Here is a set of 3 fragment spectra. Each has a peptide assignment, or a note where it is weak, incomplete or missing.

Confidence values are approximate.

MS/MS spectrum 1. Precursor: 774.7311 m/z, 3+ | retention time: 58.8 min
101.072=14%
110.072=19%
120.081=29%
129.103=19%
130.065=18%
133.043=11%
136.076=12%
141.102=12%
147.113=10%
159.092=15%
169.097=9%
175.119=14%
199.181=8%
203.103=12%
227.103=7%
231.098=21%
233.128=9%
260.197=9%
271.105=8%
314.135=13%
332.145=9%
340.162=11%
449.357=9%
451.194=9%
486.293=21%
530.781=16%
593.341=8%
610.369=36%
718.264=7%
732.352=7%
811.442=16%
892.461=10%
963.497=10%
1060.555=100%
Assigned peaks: 175.119 (y1); 610.369 (y5); 892.461 (y8); 963.497 (y9); 1060.555 (y10); 530.781 (y10++); 231.098 (b2); 332.145 (b3); 593.341 (y5-NH3); 314.135 (b3-H2O); 732.352 (b7-H2O); 203.103 (a2); 141.102 (internal PA-CO); 169.097 (internal PA); 451.194 (internal PAN(-17.03)GQ); 101.072 (imm Q); 120.081 (imm F)
Peptide: TETITGFQVDAVPAN(-17.03)GQPPIQR, less likely; TETITGFQVDAVPANGQ(-17.03)PPIQR, less likely
Too few site-determining ions to place the modification firmly.

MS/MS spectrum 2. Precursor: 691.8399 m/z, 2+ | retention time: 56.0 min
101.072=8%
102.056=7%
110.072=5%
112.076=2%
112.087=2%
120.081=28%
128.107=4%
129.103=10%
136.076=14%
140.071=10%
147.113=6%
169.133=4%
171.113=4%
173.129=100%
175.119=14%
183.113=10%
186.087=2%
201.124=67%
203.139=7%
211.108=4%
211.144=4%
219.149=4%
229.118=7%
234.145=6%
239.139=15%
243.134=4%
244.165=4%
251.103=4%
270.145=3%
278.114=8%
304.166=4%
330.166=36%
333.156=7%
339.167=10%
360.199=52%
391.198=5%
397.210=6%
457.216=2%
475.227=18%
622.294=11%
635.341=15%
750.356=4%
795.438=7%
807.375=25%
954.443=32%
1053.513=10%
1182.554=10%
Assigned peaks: 175.119 (y1); 360.199 (y3); 475.227 (y4); 622.294 (y5); 750.356 (y6); 807.375 (y7); 954.443 (y8); 1053.513 (y9); 1182.554 (y10); 201.124 (b2); 330.166 (b3); 457.216 (y4-H2O); 183.113 (b2-H2O); 173.129 (a2); 186.087 (internal GQ); 211.108 (internal EV-H2O); 229.118 (internal EV); 243.134 (internal IE); 304.166 (internal VFG); 333.156 (internal FGQ); 101.072 (imm Q); 102.056 (imm E); 112.087 (imm R-NH3); 120.081 (imm F)
Peptide: SIEVFGQFN(+0.98)GQR, almost certain
Elemental formula: C61H91N17O20; Precursor error: +1.9 ppm

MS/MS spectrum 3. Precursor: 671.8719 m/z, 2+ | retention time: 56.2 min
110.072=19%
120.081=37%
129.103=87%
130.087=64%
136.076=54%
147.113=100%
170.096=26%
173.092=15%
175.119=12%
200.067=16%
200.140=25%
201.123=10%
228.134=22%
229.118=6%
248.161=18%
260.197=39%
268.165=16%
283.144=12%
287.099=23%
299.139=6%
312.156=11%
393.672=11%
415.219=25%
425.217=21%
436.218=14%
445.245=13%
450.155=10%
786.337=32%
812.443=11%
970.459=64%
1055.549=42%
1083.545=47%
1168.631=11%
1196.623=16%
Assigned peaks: 147.113 (y1); 260.197 (y2); 287.099 (b2); 786.337 (b6); 393.672 (b6++); 970.459 (b8); 1083.545 (b9); 1196.623 (b10); 129.103 (y1-H2O); 130.087 (y1-NH3); 1055.549 (a9); 1168.631 (a10); 200.140 (internal NL-CO); 201.123 (internal LD-CO); 228.134 (internal NL); 229.118 (internal LD)
Peptide: (+57.02)-DNLDRDIALLK, about even; D(+57.02)NLDRDIALLK, less likely
Too few site-determining ions to place the modification firmly.

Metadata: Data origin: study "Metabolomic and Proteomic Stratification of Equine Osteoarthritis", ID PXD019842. In terms of species, the sample is from Equus caballus. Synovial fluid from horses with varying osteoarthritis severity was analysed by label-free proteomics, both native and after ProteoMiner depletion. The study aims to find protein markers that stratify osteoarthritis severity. Proteolytic enzyme: trypsin. For these measurements the instrument was Q Exactive.